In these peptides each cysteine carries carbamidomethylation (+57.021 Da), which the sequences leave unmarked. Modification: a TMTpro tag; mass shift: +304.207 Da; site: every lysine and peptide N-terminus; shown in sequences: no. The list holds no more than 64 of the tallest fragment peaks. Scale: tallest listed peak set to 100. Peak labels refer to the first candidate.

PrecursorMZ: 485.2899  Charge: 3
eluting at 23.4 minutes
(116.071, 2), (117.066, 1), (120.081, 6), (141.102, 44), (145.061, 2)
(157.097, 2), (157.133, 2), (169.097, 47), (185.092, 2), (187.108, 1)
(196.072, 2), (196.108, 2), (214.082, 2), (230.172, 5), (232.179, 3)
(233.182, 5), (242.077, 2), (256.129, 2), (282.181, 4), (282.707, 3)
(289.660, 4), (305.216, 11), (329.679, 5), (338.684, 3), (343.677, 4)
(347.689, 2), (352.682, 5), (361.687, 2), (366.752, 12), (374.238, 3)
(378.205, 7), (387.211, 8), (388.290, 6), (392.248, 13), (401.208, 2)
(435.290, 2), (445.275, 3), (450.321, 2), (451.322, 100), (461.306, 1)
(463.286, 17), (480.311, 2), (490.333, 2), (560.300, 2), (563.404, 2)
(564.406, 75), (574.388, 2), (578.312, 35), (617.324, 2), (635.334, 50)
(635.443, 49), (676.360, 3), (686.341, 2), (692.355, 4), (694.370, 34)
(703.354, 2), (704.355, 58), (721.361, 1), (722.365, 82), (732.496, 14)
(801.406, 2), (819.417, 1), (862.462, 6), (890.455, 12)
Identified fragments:
* 117.066 = internal-GS-CO
* 141.102 = internal-PA-CO
* 145.061 = internal-GS
* 157.097 = internal-SP-CO
* 169.097 = internal-PA
* 185.092 = internal-SP
* 256.129 = internal-SPA
* 282.181 = internal-PAL
* 282.707 = y2²⁺
* 305.216 = whole tag
* 366.752 = y4²⁺
* 392.248 = b1
* 435.290 = a2
* 445.275 = b2-H2O
* 451.322 = y1
* 463.286 = b2
* 560.300 = b3-H2O
* 564.406 = y2
* 578.312 = b3
* 617.324 = b4-H2O
* 635.334 = b4
* 635.443 = y3
* 694.370 = a5
* 704.355 = b5-H2O
* 722.365 = b5
* 732.496 = y4
* 801.406 = b6-H2O
* 819.417 = b6
* 862.462 = a7
* 890.455 = b7
Peptide candidates:
1) SADGSPALK - almost certain
Chemical formula: C51[13C]14H110N12[15N]4O20
Monoisotopic mass: 1452.8433 Da
Error: +3.1 ppm
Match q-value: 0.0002
From protein: Glutathione synthetase (GSS, P48637)
Position in protein: 133-141
Protein's organism: Homo sapiens

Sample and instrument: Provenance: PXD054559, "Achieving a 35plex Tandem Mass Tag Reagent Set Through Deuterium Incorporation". organism=Homo sapiens. Recorded for this sample: material: cells. Proteins were cut into peptides with trypsin. Method used for fragmentation: HCD.